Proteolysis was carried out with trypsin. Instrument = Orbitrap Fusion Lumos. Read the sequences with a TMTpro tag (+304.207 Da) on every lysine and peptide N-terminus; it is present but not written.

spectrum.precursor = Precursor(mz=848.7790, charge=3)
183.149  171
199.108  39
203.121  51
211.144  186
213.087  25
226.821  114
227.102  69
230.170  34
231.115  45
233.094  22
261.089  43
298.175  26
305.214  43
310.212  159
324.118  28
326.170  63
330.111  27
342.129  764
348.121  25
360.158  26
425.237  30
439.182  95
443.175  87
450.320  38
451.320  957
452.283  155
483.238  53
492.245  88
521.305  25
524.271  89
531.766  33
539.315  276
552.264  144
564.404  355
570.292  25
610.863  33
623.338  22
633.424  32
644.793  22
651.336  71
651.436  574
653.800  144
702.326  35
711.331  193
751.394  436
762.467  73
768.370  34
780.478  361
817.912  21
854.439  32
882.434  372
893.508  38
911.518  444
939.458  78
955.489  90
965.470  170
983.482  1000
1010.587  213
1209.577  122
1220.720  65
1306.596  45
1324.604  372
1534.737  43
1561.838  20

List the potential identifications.
1. FSPDMTPEDPIVMESIK, 99%

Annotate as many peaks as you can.
- 183.149: internal PI-CO
- 199.108: internal TP
- 203.121: internal VM-CO
- 211.144: internal PI
- 213.087: internal PD
- 227.102: internal PE
- 231.115: internal VM
- 233.094: internal MT
- 261.089: internal ME
- 305.214: whole tag
- 310.212: internal PIV
- 324.118: internal PED-H2O
- 326.170: internal DPI
- 330.111: internal DMT-H2O
- 342.129: internal PED
- 348.121: internal DMT
- 360.158: internal VME
- 425.237: internal DPIV
- 439.182: internal PEDP
- 443.175: internal TPED
- 451.320: y1
- 452.283: b1
- 521.305: b2-H2O
- 539.315: b2
- 552.264: internal PEDPI
- 564.404: y2
- 570.292: internal PIVME
- 610.863: y8^2+
- 633.424: y3-H2O
- 651.336: internal PEDPIV
- 651.436: y3
- 751.394: b4
- 762.467: y4-H2O
- 780.478: y4
- 854.439: a5
- 882.434: b5
- 893.508: y5-H2O
- 911.518: y5
- 955.489: a6
- 965.470: b6-H2O
- 983.482: b6
- 1010.587: y6
- 1209.577: b8
- 1220.720: y8
- 1306.596: b9-H2O
- 1324.604: b9
- 1534.737: b11
- 1561.838: y11